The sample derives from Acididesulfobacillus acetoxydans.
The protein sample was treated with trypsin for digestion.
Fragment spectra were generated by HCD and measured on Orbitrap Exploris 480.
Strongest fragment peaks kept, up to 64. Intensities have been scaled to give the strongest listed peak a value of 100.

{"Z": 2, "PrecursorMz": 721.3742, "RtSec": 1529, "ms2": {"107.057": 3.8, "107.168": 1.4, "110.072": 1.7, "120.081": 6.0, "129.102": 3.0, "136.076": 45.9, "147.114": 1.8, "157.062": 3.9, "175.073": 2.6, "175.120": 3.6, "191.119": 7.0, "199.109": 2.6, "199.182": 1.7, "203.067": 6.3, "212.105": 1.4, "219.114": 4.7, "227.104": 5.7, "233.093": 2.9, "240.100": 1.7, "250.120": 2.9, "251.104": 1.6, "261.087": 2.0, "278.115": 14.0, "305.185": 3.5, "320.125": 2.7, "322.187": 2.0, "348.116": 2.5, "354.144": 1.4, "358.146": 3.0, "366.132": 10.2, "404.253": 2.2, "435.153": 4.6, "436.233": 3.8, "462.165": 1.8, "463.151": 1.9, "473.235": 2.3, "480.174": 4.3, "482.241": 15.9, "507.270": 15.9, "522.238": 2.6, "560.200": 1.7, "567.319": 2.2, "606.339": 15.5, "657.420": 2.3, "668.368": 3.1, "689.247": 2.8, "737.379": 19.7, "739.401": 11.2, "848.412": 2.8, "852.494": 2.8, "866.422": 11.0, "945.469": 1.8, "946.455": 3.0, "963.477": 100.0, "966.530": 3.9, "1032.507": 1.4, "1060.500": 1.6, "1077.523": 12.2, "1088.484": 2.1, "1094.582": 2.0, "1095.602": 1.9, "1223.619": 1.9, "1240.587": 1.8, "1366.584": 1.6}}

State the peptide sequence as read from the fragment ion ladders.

Precursor: m/z 721.3742; charge: 2+; neutral mass: 1440.734 Da.

The y ladder begins at 19.018 (water plus a proton) and is read from the C-terminus:
y1 147.114: +128.096 = K
y3 305.185: +158.071 = perhaps A + S, or G + T (order unknown)
y4 404.253: +99.068 = V
y5 567.319: +163.066 = Y
y6 668.368: +101.049 = T
y7 739.401: +71.033 = A
y8 852.494: +113.093 = L/I
y9 966.530: +114.036 = N
y10 1094.582: +128.052 = Q
y11 1223.619: +129.037 = E
End of the y ladder to MH+: 218.12 = perhaps A + F (order unknown)

So far the sequence reads <gap 218.12>EQNLATYV<gap 158.071>K, with masses in place of the unread parts. Leu and Ile weigh the same, so both are written L.

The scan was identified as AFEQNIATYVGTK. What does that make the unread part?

218.12: AF, 218.106 by calculation
158.071: GT, 158.069 by calculation
The whole peptide comes to 1440.725 Da, against 1440.734 measured.

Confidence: 99%
Peak identities:
120.081 → Imm-F
129.102 → y1-H2O
136.076 → Imm-Y
147.114 → y1
191.119 → a2
219.114 → b2
305.185 → y3
404.253 → y4
567.319 → y5
668.368 → y6
739.401 → y7
852.494 → y8
966.530 → y9
1094.582 → y10
1223.619 → y11
Likely interfering peptide: SDYNPEMVANFR (2+, m/z 721.83): y1 175.120, b2 203.067, y2 322.187, b3 366.132, y3 436.233, b4 480.174, y4 507.270, y5 606.339, y6 737.379, y7 866.422, y8 963.477, y9 1077.523, y10 1240.587